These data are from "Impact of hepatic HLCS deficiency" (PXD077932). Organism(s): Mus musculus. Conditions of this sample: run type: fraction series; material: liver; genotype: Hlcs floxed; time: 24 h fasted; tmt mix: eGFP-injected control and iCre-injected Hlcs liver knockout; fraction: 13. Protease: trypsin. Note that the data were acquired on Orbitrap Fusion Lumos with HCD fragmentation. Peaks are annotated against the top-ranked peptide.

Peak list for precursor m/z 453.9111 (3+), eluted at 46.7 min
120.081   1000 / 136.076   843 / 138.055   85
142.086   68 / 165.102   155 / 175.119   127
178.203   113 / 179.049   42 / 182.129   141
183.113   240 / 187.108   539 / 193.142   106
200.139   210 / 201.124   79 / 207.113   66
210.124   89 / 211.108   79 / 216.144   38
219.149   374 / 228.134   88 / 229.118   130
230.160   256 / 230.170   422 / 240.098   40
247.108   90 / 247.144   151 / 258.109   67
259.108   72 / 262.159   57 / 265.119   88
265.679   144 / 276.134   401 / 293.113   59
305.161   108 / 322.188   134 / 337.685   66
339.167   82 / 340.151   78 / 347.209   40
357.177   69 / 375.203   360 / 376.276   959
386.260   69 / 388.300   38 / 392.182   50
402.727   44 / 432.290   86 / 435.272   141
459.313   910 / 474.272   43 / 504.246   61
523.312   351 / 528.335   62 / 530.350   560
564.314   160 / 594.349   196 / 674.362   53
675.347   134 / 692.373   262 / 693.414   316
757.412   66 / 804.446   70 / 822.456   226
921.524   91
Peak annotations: 376.276 [y1], 523.312 [y2], 262.159 [y2++], 594.349 [y3], 757.412 [y4], 247.144 [b2], 375.203 [b3], 474.272 [b4], 459.313 [y2-CH4SO], 230.160 [y2-CH4SO++], 530.350 [y3-CH4SO], 693.414 [y4-CH4SO], 822.456 [y5-CH4SO], 921.524 [y6-CH4SO], 219.149 [a2], 347.209 [a3], 339.167 [int. QVE-H2O], 357.177 [int. QVE], 392.182 [int. VEY], 504.246 [int. FQVE], 120.081 [F immonium], 136.076 [Y immonium], 230.170 [whole tag]
Rank 1: VFQVEYAM[Oxidation]K[TMT6plex]
Confidence: near certain
Formula: C60[13C]4H99N12[15N]O17S | Error: +0.6 ppm | Intensity explained: 61% | Observed mass: 1358.711 Da | Residues whose order the peaks leave open: V1-F2